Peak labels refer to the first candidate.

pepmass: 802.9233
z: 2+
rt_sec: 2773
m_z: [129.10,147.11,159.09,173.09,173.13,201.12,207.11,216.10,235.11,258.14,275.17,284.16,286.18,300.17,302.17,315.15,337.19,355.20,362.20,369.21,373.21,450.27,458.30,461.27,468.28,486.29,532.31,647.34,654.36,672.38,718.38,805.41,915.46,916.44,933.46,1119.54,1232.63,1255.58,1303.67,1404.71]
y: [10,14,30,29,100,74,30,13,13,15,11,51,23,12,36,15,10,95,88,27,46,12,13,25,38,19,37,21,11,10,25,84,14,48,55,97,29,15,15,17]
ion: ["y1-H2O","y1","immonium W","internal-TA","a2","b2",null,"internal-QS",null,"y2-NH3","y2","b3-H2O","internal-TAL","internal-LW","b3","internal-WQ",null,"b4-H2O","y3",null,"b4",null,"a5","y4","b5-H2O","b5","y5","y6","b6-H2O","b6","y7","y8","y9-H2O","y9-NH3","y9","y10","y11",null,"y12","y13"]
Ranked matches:
- TVTALWQSADAVSQK, probability 0.99
Modified residues: none | Mass error: +7.1 ppm | Share of listed intensity explained: 92% | Neutral mass: 1603.832 Da

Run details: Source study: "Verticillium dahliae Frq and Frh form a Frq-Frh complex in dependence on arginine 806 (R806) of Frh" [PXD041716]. Taxon: Verticillium dahliae JR2. The study tests whether the clock proteins Frq and Frh of the plant pathogenic fungus Verticillium dahliae form a complex, and whether this depends on arginine 806 of Frh. GFP pull-downs from strains expressing Frh-GFP or Frh(R806H)-GFP were compared with a wild-type control carrying free GFP, in three biological replicates. The protease here was trypsin. The mass spectrometer used was Q Exactive HF, with HCD as the fragmentation method.